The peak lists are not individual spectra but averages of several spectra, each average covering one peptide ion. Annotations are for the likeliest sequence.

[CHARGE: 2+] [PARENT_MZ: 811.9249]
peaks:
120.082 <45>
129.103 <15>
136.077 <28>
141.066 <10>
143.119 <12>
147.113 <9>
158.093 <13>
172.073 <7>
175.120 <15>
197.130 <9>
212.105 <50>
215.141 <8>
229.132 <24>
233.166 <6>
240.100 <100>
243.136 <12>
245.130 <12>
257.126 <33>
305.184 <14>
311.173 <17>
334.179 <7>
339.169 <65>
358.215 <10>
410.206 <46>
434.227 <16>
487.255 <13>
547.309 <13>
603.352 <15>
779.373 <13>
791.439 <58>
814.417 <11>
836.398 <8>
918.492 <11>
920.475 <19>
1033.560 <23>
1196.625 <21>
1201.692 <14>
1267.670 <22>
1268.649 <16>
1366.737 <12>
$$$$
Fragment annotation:
b2-NH3: 240.10
b3-NH3: 339.17
y7: 791.44
b4-NH3: 410.21
Imm-F: 120.08
b2: 257.13
Imm-Y: 136.08
a2: 229.13
y9: 1033.56
y11: 1267.67
y10: 1196.63
y8: 920.48
y4: 434.23
y1-H2O: 129.10
y3: 305.18
a1: 158.09
y5: 547.31
int. LEPF: 487.26
int. LE: 243.14
y12: 1366.74
int. PF: 245.13
b7-H2O: 814.42
int. PFI: 358.22
y1: 147.11
int. LE-CO: 215.14
int. VAY: 334.18
Shortlist:
  (cam)-QAVAYLEPFIEASK: 0.99
Chemical formula: C75H115N17O23 | Calculated monoisotopic mass: 1621.8352 Da | From protein: Methionine synthase (metH, P13009) | Position in protein: 727-740 | Taxon: Escherichia coli | Order taken from the database: Q1-A2, P8-F9, A12-S13

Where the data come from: The sample is from Escherichia coli. Fragmentation type: HCD.